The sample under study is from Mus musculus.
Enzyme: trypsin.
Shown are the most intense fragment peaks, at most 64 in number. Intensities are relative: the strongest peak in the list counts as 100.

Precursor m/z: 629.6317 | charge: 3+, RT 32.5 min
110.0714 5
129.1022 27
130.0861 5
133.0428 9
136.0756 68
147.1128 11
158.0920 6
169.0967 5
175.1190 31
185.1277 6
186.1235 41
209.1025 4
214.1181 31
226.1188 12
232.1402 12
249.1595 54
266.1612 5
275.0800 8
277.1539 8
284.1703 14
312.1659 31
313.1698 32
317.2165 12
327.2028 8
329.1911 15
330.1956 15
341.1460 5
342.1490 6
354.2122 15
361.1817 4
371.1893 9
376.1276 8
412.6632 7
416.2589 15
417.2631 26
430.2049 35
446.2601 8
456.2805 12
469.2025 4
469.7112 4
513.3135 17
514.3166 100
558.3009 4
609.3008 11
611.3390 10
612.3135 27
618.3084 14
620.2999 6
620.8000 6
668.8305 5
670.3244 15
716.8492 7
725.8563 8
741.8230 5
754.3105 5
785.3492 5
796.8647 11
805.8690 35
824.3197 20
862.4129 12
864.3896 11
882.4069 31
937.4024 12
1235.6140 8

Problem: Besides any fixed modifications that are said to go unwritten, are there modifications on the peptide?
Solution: Yes - carbamidomethylation on C3 and deamidation on N10.

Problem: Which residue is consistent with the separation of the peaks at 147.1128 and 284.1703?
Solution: Gap of 137.0575 observed, consistent with residue mass 137.0589 for histidine (H).

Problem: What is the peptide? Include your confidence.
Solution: {"YLC(cam)NTPQKPN(deam)DRDHK": "almost certain, 98%"}

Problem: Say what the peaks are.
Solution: imm. H (110.0714); y1-H2O (129.1022); y1-NH3 (130.0861); imm. C(cam) (133.0428); imm. Y (136.0756); y1 (147.1128); a2 (249.1595); y2-H2O (266.1612); b2 (277.1539); y2 (284.1703); internal PQK (354.2122); internal C(cam)NT (376.1276); y10-H2O++ (609.3008); y10++ (618.3084); y11++ (668.8305); y5 (670.3244); y12-H2O++ (716.8492); y12++ (725.8563); y6 (785.3492); y13-H2O++ (796.8647); y13++ (805.8690); y14++ (862.4129); y7-H2O (864.3896); y7 (882.4069); y10 (1235.6140)

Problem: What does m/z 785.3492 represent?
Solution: m/z 785.3492 is y6: the last 6 residues (NDRDHK), charge 1+.

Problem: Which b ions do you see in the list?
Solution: b2.

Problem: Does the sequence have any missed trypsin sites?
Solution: Cleavage was missed after R12, for a total of 1.

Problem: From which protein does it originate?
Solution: Long-chain fatty acid transport protein 2 (Slc27a2, O35488), residues 318 to 332.